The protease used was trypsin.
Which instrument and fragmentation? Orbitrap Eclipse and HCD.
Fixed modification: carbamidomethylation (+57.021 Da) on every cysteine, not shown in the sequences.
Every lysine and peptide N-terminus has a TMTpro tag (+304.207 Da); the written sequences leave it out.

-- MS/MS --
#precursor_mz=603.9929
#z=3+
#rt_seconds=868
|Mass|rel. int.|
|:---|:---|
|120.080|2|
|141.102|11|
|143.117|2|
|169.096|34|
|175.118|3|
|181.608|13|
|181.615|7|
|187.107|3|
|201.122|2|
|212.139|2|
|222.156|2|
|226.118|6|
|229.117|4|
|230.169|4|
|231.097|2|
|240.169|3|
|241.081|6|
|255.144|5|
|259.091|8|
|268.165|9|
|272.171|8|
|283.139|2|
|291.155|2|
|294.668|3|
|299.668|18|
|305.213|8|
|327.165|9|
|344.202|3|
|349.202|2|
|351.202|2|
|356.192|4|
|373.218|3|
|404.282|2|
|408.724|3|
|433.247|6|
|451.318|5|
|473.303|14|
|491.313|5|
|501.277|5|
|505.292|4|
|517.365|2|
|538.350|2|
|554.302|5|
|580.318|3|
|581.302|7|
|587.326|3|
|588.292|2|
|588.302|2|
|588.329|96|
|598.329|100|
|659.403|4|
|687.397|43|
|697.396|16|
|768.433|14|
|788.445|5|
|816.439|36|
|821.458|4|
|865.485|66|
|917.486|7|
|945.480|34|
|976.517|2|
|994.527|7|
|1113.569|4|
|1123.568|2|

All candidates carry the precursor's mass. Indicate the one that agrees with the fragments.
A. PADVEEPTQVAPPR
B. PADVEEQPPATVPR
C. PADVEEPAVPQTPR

(C)

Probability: 0.99
Labelled peaks: [(175.118, "y1"), (272.171, "y2"), (373.218, "y3"), (501.277, "y4"), (598.329, "y5"), (299.668, "y5(2+)"), (697.396, "y6"), (349.202, "y6(2+)"), (768.433, "y7"), (865.485, "y8"), (433.247, "y8(2+)"), (994.527, "y9"), (1123.568, "y10"), (473.303, "b2"), (588.329, "b3"), (687.397, "b4"), (816.439, "b5"), (945.480, "b6"), (1113.569, "b8"), (255.144, "y2-NH3"), (356.192, "y3-NH3"), (580.318, "y5-H2O"), (581.302, "y5-NH3"), (291.155, "y5-NH3(2+)"), (976.517, "y9-H2O"), (659.403, "a4"), (788.445, "a5"), (917.486, "a6"), (141.102, "internal PA-CO"), (169.096, "internal PA"), (201.122, "internal VE-CO"), (226.118, "internal PQ"), (229.117, "internal VE"), (231.097, "internal EE-CO"), (241.081, "internal EE-H2O"), (259.091, "internal EE"), (268.165, "internal PAV"), (327.165, "internal PQT"), (305.213, "cleaved tag")]